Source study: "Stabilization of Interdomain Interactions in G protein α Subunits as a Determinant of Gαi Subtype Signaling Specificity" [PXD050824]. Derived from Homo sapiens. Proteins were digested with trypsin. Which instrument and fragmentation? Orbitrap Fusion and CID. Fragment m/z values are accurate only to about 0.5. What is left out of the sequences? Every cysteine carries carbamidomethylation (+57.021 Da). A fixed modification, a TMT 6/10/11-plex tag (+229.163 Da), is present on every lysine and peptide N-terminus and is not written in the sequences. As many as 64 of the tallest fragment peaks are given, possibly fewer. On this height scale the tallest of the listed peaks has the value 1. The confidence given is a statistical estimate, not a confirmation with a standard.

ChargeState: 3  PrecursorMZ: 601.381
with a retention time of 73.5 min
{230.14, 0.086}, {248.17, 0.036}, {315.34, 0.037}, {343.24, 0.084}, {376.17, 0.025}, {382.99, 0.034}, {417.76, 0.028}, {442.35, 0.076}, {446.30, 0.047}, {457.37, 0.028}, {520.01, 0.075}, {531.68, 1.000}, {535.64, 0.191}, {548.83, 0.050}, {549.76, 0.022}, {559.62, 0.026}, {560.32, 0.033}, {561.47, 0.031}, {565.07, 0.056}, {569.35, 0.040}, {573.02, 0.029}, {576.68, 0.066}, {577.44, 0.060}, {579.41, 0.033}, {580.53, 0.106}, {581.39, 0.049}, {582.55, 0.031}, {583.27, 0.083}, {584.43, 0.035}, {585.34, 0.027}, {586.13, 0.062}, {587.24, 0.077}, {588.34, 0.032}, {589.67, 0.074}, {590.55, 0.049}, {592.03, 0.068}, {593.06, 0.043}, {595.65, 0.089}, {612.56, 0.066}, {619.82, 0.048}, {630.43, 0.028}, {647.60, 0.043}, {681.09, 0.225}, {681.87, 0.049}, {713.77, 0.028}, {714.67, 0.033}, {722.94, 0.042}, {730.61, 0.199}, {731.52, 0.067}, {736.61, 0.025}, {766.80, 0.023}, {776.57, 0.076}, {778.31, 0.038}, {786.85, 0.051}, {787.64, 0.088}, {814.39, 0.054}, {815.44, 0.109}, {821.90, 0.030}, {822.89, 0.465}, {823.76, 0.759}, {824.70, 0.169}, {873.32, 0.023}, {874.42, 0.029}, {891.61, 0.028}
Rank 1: LVHANFGTKK [firm, 99%]
Modified residues: only the fixed ones
Formula: C75[13C]12H143N18[15N]3O19
Calculated monoisotopic mass: 1801.1183 Da
Share of listed intensity explained: 16%
Cleavages seen: 5 of 9
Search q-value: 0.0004
Source protein: Transferrin receptor protein 1 (TFRC, P02786)
Species: Homo sapiens
Fragment matches: y4 at 891.61 | y8^2 at 681.09 | y9^2 at 730.61 | b1 at 343.24 | b2 at 442.35 | b3 at 579.41 | b8^2 at 535.64 | prec-18^3 at 595.65